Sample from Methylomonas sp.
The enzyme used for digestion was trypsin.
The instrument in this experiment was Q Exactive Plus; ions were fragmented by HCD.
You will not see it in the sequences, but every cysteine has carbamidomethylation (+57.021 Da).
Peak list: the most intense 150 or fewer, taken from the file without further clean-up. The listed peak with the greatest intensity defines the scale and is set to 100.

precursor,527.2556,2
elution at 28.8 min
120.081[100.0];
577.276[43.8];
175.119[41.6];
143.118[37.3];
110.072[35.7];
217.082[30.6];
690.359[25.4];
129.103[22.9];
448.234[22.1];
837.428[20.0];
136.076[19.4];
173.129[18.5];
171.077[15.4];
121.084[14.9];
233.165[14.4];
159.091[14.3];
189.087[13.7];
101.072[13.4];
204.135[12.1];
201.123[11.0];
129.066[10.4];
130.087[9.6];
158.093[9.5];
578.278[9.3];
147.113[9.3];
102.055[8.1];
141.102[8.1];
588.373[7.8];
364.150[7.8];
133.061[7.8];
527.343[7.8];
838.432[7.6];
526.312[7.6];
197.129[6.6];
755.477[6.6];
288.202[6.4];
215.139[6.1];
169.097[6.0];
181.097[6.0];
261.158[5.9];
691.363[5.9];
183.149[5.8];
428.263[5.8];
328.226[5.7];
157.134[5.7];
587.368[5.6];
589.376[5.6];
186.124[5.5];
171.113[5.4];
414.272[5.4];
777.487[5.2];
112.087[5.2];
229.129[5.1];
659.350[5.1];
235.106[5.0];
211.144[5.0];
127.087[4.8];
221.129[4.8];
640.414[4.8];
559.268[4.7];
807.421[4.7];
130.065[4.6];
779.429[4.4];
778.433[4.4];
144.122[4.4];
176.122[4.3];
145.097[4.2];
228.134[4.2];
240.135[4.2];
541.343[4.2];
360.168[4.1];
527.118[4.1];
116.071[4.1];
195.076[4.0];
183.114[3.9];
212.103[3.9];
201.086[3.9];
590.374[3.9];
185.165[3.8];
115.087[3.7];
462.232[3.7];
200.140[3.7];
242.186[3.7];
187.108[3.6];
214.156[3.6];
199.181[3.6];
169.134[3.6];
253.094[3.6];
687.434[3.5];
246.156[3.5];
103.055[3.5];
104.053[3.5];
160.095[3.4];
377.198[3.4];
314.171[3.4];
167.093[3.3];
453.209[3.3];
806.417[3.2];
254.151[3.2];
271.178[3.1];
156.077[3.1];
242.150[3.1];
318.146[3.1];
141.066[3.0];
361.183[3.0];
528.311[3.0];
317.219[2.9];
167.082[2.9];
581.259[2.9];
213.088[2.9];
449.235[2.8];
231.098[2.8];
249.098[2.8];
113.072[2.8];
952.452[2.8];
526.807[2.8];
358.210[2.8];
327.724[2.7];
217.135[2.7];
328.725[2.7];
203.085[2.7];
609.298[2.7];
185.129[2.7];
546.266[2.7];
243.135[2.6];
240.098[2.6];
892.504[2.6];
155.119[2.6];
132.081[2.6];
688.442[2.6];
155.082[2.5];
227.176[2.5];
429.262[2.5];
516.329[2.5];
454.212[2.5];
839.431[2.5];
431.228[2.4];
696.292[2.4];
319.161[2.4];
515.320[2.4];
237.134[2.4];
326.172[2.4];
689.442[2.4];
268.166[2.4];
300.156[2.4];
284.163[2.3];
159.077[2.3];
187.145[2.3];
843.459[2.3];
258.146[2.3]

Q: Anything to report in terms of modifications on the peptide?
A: No, none to report.

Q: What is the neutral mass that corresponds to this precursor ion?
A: 1052.497 Da, which is the difference m/z − 1.00728 multiplied by 2.

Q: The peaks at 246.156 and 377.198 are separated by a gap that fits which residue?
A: Delta = 131.042; match: methionine (M) (residue mass 131.040).

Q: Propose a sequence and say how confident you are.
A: TDFIEAMAR - very strong, 99%

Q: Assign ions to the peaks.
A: imm. E = 102.055, imm. M = 104.053, imm. R-NH3 = 112.087, imm. F = 120.081, imm. F iso1 = 121.084, y1-NH3+ = 158.093, y1+ = 175.119, y1+ iso1 = 176.122, a2+ = 189.087, b2+ = 217.082, y2-NH3+ = 229.129, y2+ = 246.156, IEA internal = 314.171, y3-NH3+ = 360.168, b3+ = 364.150, y3+ = 377.198, y4+ = 448.234, y4+ iso1 = 449.235, y5-H2O+ = 559.268, y5+ = 577.276, y5+ iso1 = 578.278, y6+ = 690.359, y6+ iso1 = 691.363, y7+ = 837.428, y7+ iso1 = 838.432, y7+ iso2 = 839.431, y8+ = 952.452